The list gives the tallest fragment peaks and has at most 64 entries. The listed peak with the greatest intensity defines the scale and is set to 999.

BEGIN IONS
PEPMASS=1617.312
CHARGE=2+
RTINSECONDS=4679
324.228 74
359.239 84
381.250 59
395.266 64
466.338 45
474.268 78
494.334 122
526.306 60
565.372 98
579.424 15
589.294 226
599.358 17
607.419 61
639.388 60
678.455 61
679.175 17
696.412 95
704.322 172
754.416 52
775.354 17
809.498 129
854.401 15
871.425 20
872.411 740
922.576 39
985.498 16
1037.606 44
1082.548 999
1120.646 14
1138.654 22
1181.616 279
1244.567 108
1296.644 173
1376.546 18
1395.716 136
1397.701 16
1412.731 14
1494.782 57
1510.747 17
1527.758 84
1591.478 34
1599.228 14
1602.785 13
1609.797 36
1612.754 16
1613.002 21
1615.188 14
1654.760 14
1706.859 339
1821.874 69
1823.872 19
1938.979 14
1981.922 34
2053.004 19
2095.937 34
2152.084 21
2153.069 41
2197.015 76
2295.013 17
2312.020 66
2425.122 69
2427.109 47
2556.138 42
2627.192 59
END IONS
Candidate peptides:
1. LGIPIIAMLDTNC(+57.02)DPDVVDVPIPAN(+0.98)DDAIR [high]
PTMs: carbamidomethylation on C13 and deamidation on N25
Calculated monoisotopic mass: 3232.5996 Da
Bonds covered: 24 of 29
From protein: Small ribosomal subunit protein uS2 (rpsB, P74071)
Residues: 179-208
Organism: Synechocystis sp.
Measured neutral mass: 3232.609 Da
Order taken from the database: L1-P4, A28-R30
Identified fragments: y3 (359.239), y4 (474.268), y5 (589.294), y6 (704.322), y7 (775.354), y8 (872.411), y9 (985.498), y10 (1082.548), y11 (1181.616), y12 (1296.644), y13 (1395.716), y14 (1494.782), y15 (1609.797), y16 (1706.859), y17 (1821.874), y18 (1981.922), y19 (2095.937), y20 (2197.015), y21 (2312.020), y22 (2425.122), y23 (2556.138), y24 (2627.192), b4 (381.250), b5 (494.334), b6 (607.419), b7 (678.455), b8 (809.498), b9 (922.576), b10 (1037.606), b11 (1138.654), b13 (1412.731), b14 (1527.758), b19 (2053.004), b20 (2152.084), y8-H2O (854.401), y21-NH3 (2295.013), b11-H2O (1120.646), b14-NH3 (1510.747), a5 (466.338), a6 (579.424), IPI internal (324.228), PIIA internal (395.266), PIIAM internal (526.306), PIIAML internal (639.388), b20 iso1 (2153.069)

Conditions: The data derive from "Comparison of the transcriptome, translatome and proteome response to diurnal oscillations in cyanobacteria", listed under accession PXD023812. Sample organism: Synechocystis sp. PCC 6803 substr. GT-I. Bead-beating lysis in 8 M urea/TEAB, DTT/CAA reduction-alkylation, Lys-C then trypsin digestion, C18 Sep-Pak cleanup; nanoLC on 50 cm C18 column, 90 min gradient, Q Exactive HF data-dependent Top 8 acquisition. The sample: strain: PCC 6803 substrain GT-I; material: cells; medium: BG-11; setting: turbidostat photobioreactor, artificial day-night light regime, 7% CO2. The enzyme used for digestion was trypsin. MS/MS on Q Exactive HF, fragmentation by HCD.